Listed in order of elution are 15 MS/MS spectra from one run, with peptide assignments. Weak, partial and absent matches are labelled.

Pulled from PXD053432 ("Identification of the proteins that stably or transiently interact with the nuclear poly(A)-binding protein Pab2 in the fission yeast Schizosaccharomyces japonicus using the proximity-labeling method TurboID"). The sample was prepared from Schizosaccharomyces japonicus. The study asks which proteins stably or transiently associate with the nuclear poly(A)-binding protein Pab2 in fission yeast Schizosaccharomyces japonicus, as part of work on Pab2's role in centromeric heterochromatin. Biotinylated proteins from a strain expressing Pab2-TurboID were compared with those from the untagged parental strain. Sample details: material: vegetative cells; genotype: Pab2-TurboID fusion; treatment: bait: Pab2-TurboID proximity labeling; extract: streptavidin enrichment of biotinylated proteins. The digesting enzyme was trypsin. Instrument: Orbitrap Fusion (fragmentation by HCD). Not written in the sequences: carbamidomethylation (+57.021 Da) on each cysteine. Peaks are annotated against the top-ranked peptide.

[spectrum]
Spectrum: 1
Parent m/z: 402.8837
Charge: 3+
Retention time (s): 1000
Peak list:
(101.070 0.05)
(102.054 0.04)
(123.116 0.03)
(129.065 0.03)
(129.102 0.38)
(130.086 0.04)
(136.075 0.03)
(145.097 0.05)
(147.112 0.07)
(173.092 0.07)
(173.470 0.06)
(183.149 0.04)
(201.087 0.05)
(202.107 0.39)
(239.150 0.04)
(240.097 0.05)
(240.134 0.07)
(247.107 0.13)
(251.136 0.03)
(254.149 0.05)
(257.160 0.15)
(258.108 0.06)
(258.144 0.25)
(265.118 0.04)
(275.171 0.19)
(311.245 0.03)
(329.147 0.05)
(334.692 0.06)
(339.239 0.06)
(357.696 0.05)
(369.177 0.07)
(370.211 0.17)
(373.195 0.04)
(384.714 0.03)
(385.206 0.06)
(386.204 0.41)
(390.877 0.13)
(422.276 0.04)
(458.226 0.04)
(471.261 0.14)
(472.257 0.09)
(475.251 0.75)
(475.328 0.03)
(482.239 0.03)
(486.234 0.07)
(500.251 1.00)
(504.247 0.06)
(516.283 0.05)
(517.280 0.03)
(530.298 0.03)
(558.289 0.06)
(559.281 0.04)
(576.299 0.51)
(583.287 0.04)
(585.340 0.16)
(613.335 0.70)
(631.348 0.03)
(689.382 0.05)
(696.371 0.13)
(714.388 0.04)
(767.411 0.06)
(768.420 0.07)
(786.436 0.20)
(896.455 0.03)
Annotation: {"immonium Q": 101.070, "a1": 102.054, "y1-H2O": 129.102, "y1-NH3": 130.086, "immonium Y": 136.075, "int. TA-CO": 145.097, "y1": 147.112, "int. TA": 173.092, "int. AE": 201.087, "int. EQ-H2O": 240.097, "y2-H2O": 257.160, "int. EQ": 258.108, "y2-NH3": 258.144, "a2": 265.118, "y2": 275.171, "int. AEQ": 329.147, "int. KPL": 339.239, "b6-H2O++": 357.696, "y7-H2O++": 384.714, "y7-NH3++": 385.206, "y3-H2O": 386.204, "y4-NH3": 458.226, "y4": 475.251, "b4-H2O": 500.251, "y9-H2O++": 530.298, "y5-H2O": 558.289, "y5": 576.299, "b5-H2O": 613.335, "b5": 631.348, "y6": 689.382, "b6-H2O": 714.388, "y7-H2O": 768.420, "y7": 786.436}
Best match: EYKPLTAEQK (99%)
Modified residues: none
Bonds covered: 6 of 9
Protein match: Reticulon-like protein (rtn1, B6JZ25)
Taxon: Schizosaccharomyces japonicus
Residues whose order the peaks leave open: E1-K3, A7-E8

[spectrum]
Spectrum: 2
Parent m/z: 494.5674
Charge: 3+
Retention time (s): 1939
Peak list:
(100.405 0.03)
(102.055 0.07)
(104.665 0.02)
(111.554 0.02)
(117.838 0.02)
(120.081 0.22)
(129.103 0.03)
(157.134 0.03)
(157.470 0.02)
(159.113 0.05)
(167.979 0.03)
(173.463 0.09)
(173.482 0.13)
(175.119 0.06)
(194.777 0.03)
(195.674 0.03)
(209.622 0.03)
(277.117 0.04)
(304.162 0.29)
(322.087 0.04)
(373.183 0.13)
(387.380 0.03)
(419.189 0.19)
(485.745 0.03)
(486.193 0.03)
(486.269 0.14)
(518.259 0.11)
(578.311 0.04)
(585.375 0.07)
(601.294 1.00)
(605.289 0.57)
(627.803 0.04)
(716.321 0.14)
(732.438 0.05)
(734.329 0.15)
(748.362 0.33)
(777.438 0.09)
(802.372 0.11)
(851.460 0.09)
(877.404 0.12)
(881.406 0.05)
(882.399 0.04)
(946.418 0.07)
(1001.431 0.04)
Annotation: {"immonium E": 102.055, "immonium F": 120.081, "y1": 175.119, "int. FE": 277.117, "y2": 304.162, "b3": 373.183, "y3": 419.189, "b4": 486.269, "y4": 518.259, "b5": 601.294, "y5": 605.289, "y6-H2O": 716.321, "y6": 734.329, "b6": 748.362, "b7": 877.404, "y7": 881.406, "b8-H2O": 946.418}
Best match: RTDLDFESVDER (99%)
Modified residues: none
Bonds covered: 9 of 11
Protein match: Proteasome interacting protein (txc1, B6K5L4)
Taxon: Schizosaccharomyces japonicus
Residues whose order the peaks leave open: R1-D3

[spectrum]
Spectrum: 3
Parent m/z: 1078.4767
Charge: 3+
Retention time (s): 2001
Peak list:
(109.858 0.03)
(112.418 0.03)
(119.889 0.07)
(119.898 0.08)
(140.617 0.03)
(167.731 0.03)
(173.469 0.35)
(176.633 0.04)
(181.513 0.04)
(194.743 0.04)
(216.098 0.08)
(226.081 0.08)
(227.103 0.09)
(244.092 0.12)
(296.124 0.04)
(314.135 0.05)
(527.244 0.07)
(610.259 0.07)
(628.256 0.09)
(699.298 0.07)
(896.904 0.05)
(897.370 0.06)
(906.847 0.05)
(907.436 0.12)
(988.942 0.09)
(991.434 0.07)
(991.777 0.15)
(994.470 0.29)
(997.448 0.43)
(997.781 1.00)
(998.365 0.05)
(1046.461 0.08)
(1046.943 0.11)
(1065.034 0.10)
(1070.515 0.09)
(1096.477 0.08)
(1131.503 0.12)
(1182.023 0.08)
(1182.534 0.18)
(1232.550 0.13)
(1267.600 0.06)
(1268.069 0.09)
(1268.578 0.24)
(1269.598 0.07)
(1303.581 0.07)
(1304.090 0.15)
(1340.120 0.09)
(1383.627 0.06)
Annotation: {"a2": 216.098, "b2-H2O": 226.081, "b2": 244.092, "int. PES-H2O": 296.124, "int. PES": 314.135, "int. PESAAA": 527.244, "b6": 628.256, "b7": 699.298, "y9": 907.436, "y20++": 988.942, "y10": 994.470, "y31+++": 997.448, "y31+++ isotope": 997.781, "y21++": 1046.461, "y23++": 1131.503, "y24++": 1182.023, "y24++ isotope": 1182.534, "y25++": 1232.550, "y13": 1267.600, "y26++": 1268.069, "y26++ isotope": 1268.578, "y27++": 1303.581, "y27++ isotope": 1304.090}
Best match: NEPESAAATTAVDSQENSAASSVSGSETSEAVK and a sodium ion in place of a proton (+21.982 Da), position not fixed by the fragments (40%)

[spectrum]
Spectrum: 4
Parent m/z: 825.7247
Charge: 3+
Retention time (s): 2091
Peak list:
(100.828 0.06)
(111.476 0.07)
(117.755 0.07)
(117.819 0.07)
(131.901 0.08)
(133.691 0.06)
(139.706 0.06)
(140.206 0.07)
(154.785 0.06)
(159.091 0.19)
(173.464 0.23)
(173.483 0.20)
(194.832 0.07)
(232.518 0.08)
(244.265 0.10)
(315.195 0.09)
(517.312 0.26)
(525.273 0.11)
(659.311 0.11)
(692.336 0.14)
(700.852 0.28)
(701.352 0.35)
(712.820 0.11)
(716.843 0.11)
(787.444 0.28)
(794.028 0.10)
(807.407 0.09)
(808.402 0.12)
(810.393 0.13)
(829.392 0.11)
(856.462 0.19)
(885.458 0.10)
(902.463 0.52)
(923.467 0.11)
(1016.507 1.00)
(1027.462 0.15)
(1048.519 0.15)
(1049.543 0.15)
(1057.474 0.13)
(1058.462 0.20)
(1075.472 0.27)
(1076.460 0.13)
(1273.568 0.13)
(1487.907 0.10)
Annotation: {"immonium W": 159.091, "y4": 517.312, "y12-NH3++": 692.336, "y12++": 700.852, "y12++ isotope": 701.352, "y7": 787.444, "b8-H2O": 810.393, "y8-NH3": 885.458, "y8": 902.463, "y9": 1016.507, "b10-H2O": 1057.474, "b10-NH3": 1058.462, "b10": 1075.472, "b12": 1273.568}
Best match: EASEKPSVCSPTWNN[Deamidated]GNVTLQR (90%)
Modified residues: deamidation on N15
Bonds covered: 6 of 21
Protein match: Ataxin-2 (ath1, B6K0C3)
Taxon: Schizosaccharomyces japonicus
Residues whose order the peaks leave open: E1-S10, P11-T12, G16-V18, T19-R22

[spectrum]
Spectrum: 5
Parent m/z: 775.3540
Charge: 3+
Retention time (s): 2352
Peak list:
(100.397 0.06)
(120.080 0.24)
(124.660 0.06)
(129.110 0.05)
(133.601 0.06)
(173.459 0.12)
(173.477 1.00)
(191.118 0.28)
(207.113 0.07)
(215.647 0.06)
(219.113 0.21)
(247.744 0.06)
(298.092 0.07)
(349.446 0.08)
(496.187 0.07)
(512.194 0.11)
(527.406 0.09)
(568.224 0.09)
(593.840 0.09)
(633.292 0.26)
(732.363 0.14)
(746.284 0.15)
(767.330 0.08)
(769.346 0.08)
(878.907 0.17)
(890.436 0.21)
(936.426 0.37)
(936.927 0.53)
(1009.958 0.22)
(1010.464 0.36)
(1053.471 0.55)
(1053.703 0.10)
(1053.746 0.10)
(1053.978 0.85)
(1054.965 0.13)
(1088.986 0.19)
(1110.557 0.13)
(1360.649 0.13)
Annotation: {"immonium F": 120.080, "a2": 191.118, "b2": 219.113, "prec-H2O+++": 769.346, "y16++": 878.907, "y17++": 936.426, "y17++ isotope": 936.927, "y18++": 1009.958, "y18++ isotope": 1010.464, "y19++": 1053.471, "y19++ isotope": 1053.978, "y20++": 1088.986, "y13": 1360.649}
Best match: FASFN[Deamidated]CVHPSADTDLNTAVEK (85%)
Modified residues: deamidation on N5
Bonds covered: 6 of 20
Protein match: Fungal protein (cpn1, B6JY19)
Taxon: Schizosaccharomyces japonicus
Residues whose order the peaks leave open: C6-H8, P9-K21

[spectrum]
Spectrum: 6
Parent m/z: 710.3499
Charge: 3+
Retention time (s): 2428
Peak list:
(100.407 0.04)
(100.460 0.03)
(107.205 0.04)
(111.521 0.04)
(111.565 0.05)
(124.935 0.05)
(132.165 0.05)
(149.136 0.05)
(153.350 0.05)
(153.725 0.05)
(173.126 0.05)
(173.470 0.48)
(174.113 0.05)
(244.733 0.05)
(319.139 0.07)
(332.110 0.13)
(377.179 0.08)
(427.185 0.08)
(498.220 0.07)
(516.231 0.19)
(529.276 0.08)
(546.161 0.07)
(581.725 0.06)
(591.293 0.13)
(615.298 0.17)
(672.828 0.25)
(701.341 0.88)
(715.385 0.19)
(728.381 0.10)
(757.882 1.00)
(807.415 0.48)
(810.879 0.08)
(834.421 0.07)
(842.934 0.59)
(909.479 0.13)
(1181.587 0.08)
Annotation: {"b3": 332.110, "b4-H2O": 427.185, "b5-H2O": 498.220, "b5": 516.231, "y12++": 591.293, "b6": 615.298, "y13++": 672.828, "y14++": 701.341, "y7": 715.385, "b7": 728.381, "y15++": 757.882, "y16++": 807.415, "y17-NH3++": 834.421, "y17++": 842.934, "y9": 909.479, "y12": 1181.587}
Best match: N[Deamidated]DTLAVIGYGSQGHGQGLNAR (90%)
Modified residues: deamidation on N1
Bonds covered: 9 of 20
Protein match: Ketol-acid reductoisomerase, mitochondrial (ilv5, B6JVI5)
Taxon: Schizosaccharomyces japonicus
Residues whose order the peaks leave open: N1-T3, G10-Q12, G13-H14, G15-R21

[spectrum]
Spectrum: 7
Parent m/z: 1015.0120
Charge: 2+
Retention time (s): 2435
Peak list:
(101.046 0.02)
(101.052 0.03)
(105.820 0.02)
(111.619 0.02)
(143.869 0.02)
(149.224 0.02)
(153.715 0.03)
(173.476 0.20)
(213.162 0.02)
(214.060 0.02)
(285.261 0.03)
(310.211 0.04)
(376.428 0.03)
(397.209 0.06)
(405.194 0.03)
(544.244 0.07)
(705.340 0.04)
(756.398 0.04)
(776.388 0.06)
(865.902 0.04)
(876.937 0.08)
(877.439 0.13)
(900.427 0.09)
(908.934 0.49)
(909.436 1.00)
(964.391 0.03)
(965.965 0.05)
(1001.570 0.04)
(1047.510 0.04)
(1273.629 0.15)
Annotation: {"b2": 213.162, "b3": 310.211, "int. PIGE": 397.209, "y3": 405.194, "int. PIGEM[Oxidation]": 544.244, "y6": 705.340, "b7": 756.398, "y7": 776.388, "y17-CH4SO++": 876.937, "y17-CH4SO++ isotope": 877.439, "y17-NH3++": 900.427, "y17++": 908.934, "y17++ isotope": 909.436, "y12": 1273.629}
Best match: VLPIGEM[Oxidation]PEGTIASNVEEK (90%)
Modified residues: oxidation on M7
Bonds covered: 6 of 18
Residues whose order the peaks leave open: V1-L2, I4-M7, P8-I12, S14-V16, E17-K19

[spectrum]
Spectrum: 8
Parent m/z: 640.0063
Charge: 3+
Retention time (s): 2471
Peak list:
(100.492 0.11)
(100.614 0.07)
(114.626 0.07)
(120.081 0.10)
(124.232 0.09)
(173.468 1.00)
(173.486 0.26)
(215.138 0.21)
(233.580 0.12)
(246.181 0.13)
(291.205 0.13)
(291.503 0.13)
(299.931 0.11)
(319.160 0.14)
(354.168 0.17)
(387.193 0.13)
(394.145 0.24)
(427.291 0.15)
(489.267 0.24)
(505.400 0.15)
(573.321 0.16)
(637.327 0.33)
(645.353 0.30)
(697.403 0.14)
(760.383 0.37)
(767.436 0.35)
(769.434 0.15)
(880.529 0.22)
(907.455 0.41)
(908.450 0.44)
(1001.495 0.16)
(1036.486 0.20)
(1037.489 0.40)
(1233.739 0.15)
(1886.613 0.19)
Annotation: {"y5++": 319.160, "y5": 637.327, "b7": 767.436, "b8": 880.529, "y8": 908.450, "y9": 1037.489}
Best match: VIRPTEAIEGDVTEM[Oxidation]LK via the M+1 peak (90%)
Modified residues: oxidation on M15
Bonds covered: 4 of 16
Protein match: Acetolactate synthase (ilv1, B6K5L0)
Taxon: Schizosaccharomyces japonicus
Residues whose order the peaks leave open: V1-A7, G10-V12, T13-K17

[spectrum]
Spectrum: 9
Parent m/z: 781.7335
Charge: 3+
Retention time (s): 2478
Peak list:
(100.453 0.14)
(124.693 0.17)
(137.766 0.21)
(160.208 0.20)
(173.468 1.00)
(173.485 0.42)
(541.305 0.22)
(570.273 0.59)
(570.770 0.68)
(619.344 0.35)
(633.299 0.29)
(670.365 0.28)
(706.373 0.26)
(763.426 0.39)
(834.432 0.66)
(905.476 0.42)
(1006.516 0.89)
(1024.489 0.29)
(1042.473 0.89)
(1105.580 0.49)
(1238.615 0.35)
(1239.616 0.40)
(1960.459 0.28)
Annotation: {"b5": 541.305, "b10++": 570.273, "b10++ isotope": 570.770, "y5": 619.344, "y6": 706.373, "y7": 834.432, "y8": 905.476, "y9": 1006.516, "b9": 1042.473, "y10": 1105.580, "b11": 1238.615, "b11 isotope": 1239.616}
Best match: RGEVVQEEDPVVTAQSPDFLK (90%)
Modified residues: none
Bonds covered: 9 of 20
Protein match: RNA-binding protein (rmn1, B6K5G4)
Taxon: Schizosaccharomyces japonicus
Residues whose order the peaks leave open: R1-V5, Q6-D9, P17-K21

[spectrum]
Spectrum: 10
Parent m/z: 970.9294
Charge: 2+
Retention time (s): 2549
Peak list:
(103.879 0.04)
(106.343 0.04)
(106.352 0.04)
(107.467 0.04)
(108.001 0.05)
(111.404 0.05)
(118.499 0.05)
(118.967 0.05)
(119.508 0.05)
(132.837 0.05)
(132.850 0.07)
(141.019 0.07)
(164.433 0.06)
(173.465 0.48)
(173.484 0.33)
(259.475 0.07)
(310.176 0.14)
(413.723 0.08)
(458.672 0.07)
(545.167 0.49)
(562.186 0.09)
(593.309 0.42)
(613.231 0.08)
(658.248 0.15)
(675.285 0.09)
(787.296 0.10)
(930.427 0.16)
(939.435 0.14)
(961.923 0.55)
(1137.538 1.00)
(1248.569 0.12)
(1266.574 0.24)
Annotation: {"y2": 310.176, "b5-NH3": 545.167, "b5": 562.186, "y4": 593.309, "b6-NH3": 658.248, "b6": 675.285, "b7-NH3": 787.296, "y7": 939.435, "prec-H2O++": 961.923, "y9": 1137.538, "y10-H2O": 1248.569, "y10": 1266.574}
Best match: QGDNM[Oxidation]IEPTTNMPWYK (90%)
Modified residues: oxidation on M5
Bonds covered: 6 of 15
Residues whose order the peaks leave open: Q1-M5, P8-T9, T10-M12, P13-W14, Y15-K16

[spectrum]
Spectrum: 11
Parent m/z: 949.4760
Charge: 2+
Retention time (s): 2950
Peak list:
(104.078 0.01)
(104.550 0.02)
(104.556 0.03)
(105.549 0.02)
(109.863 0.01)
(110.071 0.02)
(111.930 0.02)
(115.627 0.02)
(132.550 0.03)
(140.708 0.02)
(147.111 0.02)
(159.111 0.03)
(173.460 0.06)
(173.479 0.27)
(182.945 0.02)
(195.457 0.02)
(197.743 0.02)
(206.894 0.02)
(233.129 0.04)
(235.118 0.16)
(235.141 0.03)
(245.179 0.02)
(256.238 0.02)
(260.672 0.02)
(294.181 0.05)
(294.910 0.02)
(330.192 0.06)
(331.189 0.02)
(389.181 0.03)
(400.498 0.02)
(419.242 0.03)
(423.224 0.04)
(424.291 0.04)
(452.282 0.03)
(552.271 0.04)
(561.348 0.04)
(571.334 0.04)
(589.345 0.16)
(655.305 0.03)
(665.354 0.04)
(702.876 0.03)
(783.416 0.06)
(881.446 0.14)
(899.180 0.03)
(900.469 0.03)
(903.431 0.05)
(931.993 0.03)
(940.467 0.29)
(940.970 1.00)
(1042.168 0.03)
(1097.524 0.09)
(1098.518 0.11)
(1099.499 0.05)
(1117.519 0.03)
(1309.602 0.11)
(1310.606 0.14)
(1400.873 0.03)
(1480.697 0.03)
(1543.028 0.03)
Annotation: {"immonium H": 110.071, "y1": 147.111, "b2": 235.118, "y2": 294.181, "b3-H2O": 330.192, "b4": 419.242, "y3": 423.224, "y4": 552.271, "a6": 561.348, "b6-H2O": 571.334, "b6": 589.345, "y11++": 655.305, "y5": 665.354, "b8-H2O": 783.416, "prec-H2O++": 940.467, "prec-NH3++": 940.970, "y9": 1097.524, "y11": 1309.602, "y11 isotope": 1310.606}
Best match: HPLAGLPN[Deamidated]GNFNIEEFK (90%)
Modified residues: deamidation on N8
Bonds covered: 9 of 16
Protein match: Translation elongation factor EF-1 gamma subunit (SJAG_02017, B6JZH7)
Taxon: Schizosaccharomyces japonicus
Residues whose order the peaks leave open: H1-P2, L3-A4, G5-L6, P7-N8, G9-N12

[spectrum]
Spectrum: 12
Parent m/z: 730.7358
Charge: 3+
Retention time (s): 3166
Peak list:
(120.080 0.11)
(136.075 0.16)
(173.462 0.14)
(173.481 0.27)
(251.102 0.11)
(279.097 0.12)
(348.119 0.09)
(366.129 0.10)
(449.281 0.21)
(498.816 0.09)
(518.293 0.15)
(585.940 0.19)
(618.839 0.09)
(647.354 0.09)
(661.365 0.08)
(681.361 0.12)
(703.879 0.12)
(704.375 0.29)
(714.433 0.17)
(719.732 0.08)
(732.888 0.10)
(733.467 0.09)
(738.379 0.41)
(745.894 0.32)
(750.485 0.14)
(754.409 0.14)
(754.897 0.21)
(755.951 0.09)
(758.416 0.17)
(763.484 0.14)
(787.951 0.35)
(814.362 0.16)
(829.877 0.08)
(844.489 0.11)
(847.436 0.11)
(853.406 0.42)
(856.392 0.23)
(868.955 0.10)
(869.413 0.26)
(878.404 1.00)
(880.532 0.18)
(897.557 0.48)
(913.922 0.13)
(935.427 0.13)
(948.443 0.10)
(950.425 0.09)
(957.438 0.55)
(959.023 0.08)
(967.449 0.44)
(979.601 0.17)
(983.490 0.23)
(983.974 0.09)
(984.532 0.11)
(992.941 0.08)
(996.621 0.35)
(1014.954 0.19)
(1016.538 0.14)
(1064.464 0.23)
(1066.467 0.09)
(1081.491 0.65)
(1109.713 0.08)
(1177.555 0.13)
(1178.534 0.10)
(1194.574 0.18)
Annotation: {"immonium F": 120.080, "immonium Y": 136.075, "b8++": 449.281, "b9++": 498.816, "y4": 518.293, "y5": 681.361, "b7-NH3": 733.467, "y6": 738.379, "b7": 750.485, "y7": 853.406, "b8-NH3": 880.532, "b8": 897.557, "y8-NH3": 950.425, "y8": 967.449, "b9-NH3": 979.601, "b9": 996.621, "y9-NH3": 1064.464, "y9": 1081.491, "b10": 1109.713, "y10-NH3": 1177.555, "y10": 1194.574}
Best match: QGLKPIIFVINNN[Deamidated]GYTIER (99%)
Modified residues: deamidation on N13
Bonds covered: 9 of 18
Residues whose order the peaks leave open: Q1-I7, T16-R19

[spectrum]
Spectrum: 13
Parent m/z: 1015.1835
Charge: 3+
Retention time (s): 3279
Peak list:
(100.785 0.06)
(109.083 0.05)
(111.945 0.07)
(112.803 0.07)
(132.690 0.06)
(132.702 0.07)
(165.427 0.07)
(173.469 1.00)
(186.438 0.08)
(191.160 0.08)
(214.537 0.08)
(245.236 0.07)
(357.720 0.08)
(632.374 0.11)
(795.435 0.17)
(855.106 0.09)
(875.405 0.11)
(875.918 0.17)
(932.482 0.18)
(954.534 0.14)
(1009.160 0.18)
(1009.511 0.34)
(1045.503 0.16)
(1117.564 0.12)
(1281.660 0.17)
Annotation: {"y6": 632.374, "y7": 795.435, "y15++": 875.405, "y8": 932.482, "b8": 954.534, "prec-NH3+++": 1009.160, "y10": 1117.564}
Best match: ELVEVLRDPELPYGEWNAHYSALVSR via the M+1 peak (60%)

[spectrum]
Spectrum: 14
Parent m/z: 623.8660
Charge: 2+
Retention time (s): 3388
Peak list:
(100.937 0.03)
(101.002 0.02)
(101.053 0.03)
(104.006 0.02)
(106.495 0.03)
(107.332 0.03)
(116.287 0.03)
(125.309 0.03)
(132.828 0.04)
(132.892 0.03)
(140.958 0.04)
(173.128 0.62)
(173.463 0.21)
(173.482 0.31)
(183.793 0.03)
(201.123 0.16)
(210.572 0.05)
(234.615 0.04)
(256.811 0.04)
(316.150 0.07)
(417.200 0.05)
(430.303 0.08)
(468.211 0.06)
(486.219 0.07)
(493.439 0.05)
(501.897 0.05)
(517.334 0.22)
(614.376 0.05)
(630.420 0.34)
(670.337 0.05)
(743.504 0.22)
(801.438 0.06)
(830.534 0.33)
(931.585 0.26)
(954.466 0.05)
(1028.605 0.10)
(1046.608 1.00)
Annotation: {"a2": 173.128, "b2": 201.123, "b3": 316.150, "b4": 417.200, "y4": 430.303, "b5-H2O": 486.219, "y5": 517.334, "y6": 630.420, "y7": 743.504, "y8": 830.534, "y9": 931.585, "y10-H2O": 1028.605, "y10": 1046.608}
Best match: SIDTSILSAIVK (99%)
Modified residues: none
Bonds covered: 7 of 11
Protein match: Phosphotransferase (hxk2, B6K6Z4)
Taxon: Schizosaccharomyces japonicus
Residues whose order the peaks leave open: S1-I2, A9-K12

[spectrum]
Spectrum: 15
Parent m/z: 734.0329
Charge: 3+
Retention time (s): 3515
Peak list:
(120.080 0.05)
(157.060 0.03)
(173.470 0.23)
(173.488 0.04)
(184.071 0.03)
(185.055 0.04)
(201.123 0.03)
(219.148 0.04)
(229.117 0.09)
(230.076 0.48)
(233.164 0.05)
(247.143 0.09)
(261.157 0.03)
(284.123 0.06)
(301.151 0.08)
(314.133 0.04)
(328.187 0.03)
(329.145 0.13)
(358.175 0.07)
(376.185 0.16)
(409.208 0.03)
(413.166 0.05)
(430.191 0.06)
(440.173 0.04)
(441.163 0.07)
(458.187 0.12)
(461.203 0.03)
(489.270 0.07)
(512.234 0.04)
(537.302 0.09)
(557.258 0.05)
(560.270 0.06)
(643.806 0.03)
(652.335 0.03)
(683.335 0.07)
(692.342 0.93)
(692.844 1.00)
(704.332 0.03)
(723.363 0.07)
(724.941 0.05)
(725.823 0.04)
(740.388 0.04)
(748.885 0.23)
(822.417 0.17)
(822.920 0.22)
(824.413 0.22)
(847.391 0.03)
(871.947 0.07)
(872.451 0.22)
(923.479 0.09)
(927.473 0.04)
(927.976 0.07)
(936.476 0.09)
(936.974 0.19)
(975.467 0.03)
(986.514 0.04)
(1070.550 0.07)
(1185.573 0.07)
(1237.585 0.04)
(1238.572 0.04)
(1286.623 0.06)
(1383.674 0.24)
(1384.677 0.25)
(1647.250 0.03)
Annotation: {"immonium F": 120.080, "int. VT": 201.123, "int. VF-CO": 219.148, "int. VE": 229.117, "b2": 230.076, "int. FL-CO": 233.164, "int. VF": 247.143, "int. FL": 261.157, "a3": 301.151, "int. PTD": 314.133, "int. VEV": 328.187, "b3": 329.145, "int. EVF-H2O": 358.175, "int. EVF": 376.185, "y3": 409.208, "a4": 430.191, "b4-H2O": 440.173, "b4-NH3": 441.163, "b4": 458.187, "int. PTDF": 461.203, "int. EVFL": 489.270, "y4": 537.302, "b5": 557.258, "int. PTDFV": 560.270, "y5": 652.335, "y12-H2O++": 683.335, "y12++": 692.342, "y12++ isotope": 692.844, "b6": 704.332, "y6": 723.363, "y13++": 748.885, "y14++": 822.417, "y14++ isotope": 822.920, "y7": 824.413, "y15++": 871.947, "y8": 923.479, "y16-H2O++": 927.473, "y16-H2O++ isotope": 927.976, "y16++": 936.476, "y16++ isotope": 936.974, "y9": 1070.550, "y10": 1185.573, "y11": 1286.623, "y12": 1383.674, "y12 isotope": 1384.677}
Best match: NN[Deamidated]VEVFLPTDFVTADKFDK (65%) / N[Deamidated]NVEVFLPTDFVTADKFDK (35%)
The doubt is over which residue is modified.
Protein match: Phosphoglycerate kinase (pgk1, B6K4U7)
Taxon: Schizosaccharomyces japonicus